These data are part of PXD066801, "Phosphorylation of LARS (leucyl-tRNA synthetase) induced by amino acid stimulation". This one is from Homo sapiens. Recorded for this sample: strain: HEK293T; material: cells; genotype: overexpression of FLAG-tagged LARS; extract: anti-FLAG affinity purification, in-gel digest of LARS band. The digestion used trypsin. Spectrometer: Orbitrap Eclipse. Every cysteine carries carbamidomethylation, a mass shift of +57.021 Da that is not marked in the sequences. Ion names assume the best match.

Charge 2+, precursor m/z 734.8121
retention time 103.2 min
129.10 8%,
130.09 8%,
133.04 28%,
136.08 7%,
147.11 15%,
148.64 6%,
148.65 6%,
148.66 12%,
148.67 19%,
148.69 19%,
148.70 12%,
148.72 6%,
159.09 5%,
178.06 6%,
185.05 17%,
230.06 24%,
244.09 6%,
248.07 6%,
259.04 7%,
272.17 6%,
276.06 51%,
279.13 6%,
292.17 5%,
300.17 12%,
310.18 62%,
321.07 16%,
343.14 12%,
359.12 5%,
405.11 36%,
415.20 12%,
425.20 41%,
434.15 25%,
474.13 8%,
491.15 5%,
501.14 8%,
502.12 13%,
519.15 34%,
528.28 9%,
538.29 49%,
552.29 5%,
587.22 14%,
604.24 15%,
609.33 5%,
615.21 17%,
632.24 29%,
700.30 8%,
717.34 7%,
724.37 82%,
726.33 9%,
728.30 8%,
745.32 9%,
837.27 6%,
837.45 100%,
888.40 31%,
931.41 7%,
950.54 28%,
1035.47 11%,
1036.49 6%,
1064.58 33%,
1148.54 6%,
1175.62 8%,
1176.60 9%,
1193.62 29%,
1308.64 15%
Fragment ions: {"888.40": "y8", "1035.47": "y9", "1148.54": "y10", "321.07": "b2", "434.15": "b3", "133.04": "a1"}
Proposed sequence: CCLFPFGLHCTG 0.50
Precursor neutral mass: 1467.610 Da